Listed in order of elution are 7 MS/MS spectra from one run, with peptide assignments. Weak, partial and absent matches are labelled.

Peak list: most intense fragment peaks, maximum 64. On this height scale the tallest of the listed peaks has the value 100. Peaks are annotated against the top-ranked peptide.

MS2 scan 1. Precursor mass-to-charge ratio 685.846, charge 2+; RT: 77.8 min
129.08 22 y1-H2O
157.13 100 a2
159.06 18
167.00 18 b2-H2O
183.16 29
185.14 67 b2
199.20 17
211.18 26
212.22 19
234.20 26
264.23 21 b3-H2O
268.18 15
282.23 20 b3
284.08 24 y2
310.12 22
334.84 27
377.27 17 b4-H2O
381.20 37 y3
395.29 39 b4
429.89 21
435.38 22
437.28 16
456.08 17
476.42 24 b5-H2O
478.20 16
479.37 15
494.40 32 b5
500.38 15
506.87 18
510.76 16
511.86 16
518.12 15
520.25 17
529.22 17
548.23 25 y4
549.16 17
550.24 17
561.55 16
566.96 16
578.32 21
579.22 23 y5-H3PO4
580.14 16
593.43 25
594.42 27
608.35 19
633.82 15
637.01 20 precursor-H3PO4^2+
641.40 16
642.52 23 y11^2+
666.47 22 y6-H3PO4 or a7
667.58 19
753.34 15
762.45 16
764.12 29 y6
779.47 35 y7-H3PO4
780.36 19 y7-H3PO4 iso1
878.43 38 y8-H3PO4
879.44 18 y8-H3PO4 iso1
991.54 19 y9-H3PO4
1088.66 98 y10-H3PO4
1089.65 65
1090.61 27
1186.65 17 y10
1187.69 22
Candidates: {"SPPLVISES[+79.9663]PHK": 0.98}

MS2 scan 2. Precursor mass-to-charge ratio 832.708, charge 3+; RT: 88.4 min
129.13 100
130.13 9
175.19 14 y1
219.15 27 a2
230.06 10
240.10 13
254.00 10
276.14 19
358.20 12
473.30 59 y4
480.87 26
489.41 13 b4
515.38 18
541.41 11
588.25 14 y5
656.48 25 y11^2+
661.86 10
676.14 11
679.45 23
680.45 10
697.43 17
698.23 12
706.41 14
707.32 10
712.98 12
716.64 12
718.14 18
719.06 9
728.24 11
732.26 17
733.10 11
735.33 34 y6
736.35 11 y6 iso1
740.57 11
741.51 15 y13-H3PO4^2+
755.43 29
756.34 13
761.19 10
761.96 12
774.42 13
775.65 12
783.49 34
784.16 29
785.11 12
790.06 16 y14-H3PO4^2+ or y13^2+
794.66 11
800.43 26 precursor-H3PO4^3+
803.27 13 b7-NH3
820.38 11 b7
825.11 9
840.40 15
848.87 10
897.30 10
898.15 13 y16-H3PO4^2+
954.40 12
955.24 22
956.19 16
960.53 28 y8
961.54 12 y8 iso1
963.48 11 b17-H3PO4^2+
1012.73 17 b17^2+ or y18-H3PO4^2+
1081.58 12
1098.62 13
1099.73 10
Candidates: {"VFKNDESPST[+79.9663]PSS[+79.9663]PKFDQGLR": 0.60, "VFKNDESPS[+79.9663]TPSS[+79.9663]PKFDQGLR": 0.20, "VFKNDESPSTPS[+79.9663]S[+79.9663]PKFDQGLR": 0.10}
Too few site-determining ions to place the modification firmly.

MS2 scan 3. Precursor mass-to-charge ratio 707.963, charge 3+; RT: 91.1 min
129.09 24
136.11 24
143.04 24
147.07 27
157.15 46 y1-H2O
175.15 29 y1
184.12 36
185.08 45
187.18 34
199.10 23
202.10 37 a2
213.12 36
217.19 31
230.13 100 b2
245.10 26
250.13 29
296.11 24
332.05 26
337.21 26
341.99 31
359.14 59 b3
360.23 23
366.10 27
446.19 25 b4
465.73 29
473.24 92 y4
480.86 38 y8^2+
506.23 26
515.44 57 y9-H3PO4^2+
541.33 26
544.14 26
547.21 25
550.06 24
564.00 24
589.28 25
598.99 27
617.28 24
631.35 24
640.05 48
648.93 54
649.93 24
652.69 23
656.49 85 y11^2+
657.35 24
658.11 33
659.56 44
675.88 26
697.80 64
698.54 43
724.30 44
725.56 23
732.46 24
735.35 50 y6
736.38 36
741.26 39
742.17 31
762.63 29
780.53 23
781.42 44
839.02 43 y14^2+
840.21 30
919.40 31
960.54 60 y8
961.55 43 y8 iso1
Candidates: {"NDESPST[+79.9663]PSS[+79.9663]PKFDQGLR": 0.75, "NDESPSTPS[+79.9663]S[+79.9663]PKFDQGLR": 0.10, "NDESPS[+79.9663]TPSS[+79.9663]PKFDQGLR": 0.05}
Too few site-determining ions to place the modification firmly.

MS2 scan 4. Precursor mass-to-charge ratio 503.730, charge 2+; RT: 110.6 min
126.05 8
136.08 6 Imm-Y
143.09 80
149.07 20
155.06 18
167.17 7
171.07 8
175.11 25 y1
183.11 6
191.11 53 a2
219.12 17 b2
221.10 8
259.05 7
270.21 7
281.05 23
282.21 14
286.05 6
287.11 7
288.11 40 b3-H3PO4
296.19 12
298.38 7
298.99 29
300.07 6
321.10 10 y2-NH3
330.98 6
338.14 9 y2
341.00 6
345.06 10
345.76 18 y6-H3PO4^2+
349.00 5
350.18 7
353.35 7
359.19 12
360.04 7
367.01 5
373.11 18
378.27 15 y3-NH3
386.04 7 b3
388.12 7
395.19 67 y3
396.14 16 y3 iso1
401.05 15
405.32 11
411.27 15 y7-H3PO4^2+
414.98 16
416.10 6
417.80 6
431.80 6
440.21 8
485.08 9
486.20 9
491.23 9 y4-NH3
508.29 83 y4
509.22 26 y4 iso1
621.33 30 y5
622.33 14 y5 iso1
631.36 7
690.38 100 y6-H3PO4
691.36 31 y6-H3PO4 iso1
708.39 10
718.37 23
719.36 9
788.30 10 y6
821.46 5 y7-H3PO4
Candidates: {"SMS[+79.9663]LLGYR": 0.98}

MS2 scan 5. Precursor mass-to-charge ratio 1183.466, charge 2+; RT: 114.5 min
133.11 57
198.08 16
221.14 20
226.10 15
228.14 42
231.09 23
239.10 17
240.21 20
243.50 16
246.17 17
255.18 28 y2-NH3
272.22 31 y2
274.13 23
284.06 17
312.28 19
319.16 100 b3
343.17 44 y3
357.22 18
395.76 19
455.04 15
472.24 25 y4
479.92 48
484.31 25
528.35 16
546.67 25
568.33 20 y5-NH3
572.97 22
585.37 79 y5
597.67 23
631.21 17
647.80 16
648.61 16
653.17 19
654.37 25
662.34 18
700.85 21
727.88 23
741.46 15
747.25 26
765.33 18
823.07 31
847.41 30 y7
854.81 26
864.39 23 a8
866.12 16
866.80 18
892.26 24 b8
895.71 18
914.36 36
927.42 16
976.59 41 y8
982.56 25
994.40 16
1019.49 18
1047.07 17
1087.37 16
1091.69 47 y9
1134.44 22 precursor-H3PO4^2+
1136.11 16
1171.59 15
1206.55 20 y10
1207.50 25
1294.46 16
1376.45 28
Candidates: {"TGC[+57.0215]ISEEDTS[+79.9663]DDEFDIEAPR": 0.60, "TGC[+57.0215]ISEEDT[+79.9663]SDDEFDIEAPR": 0.40}
Too few site-determining ions to place the modification firmly.

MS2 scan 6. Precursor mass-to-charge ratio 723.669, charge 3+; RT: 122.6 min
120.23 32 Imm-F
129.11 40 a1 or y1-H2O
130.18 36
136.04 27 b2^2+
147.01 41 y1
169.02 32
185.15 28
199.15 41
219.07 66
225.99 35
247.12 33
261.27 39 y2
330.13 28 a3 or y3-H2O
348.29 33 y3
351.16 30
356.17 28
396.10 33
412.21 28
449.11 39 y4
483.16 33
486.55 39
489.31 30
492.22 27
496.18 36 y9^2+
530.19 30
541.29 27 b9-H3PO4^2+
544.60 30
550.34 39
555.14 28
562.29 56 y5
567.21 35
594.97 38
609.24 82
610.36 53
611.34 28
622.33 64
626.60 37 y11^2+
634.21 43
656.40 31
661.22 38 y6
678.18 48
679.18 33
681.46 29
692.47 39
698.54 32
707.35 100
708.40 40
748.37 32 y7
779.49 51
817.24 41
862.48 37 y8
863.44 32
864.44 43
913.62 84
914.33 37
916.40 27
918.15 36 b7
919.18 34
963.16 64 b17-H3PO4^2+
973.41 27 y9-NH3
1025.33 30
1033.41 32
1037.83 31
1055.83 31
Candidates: {"RNSS[+79.9663]S[+79.9663]LLNFQNSVLTSNK": 0.40, "RNS[+79.9663]SS[+79.9663]LLNFQNSVLTSNK": 0.40, "RNS[+79.9663]S[+79.9663]SLLNFQNSVLTSNK": 0.15}
Too few site-determining ions to place the modification firmly.

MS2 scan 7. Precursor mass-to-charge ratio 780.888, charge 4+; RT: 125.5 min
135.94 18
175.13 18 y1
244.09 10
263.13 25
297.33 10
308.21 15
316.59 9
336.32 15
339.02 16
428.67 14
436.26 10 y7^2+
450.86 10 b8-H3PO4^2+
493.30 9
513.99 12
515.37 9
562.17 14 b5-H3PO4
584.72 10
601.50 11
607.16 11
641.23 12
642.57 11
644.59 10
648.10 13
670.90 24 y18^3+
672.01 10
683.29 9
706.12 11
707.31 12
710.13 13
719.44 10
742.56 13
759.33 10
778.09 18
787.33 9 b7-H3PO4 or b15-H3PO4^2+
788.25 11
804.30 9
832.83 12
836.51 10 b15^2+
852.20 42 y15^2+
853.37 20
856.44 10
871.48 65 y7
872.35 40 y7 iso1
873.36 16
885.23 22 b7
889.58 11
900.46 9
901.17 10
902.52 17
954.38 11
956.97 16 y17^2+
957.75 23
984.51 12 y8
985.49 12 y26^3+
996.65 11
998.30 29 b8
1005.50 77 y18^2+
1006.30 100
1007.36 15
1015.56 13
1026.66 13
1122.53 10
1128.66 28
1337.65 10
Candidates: {"S[+79.9663]HSTS[+79.9663]PQILPPLPVGISQHLPSQQQQR": 0.50, "SHS[+79.9663]TS[+79.9663]PQILPPLPVGISQHLPSQQQQR": 0.25, "SHST[+79.9663]S[+79.9663]PQILPPLPVGISQHLPSQQQQR": 0.10, "S[+79.9663]HS[+79.9663]TSPQILPPLPVGISQHLPSQQQQR": 0.05}
Too few site-determining ions to place the modification firmly.

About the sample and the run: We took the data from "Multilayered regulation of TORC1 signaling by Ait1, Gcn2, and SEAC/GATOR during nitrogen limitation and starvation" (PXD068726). The sample was taken from Saccharomyces cerevisiae. The protein sample was treated with trypsin for digestion. Instrument: Orbitrap Fusion Lumos. MS2 resolution: low (0.5 m/z tolerance).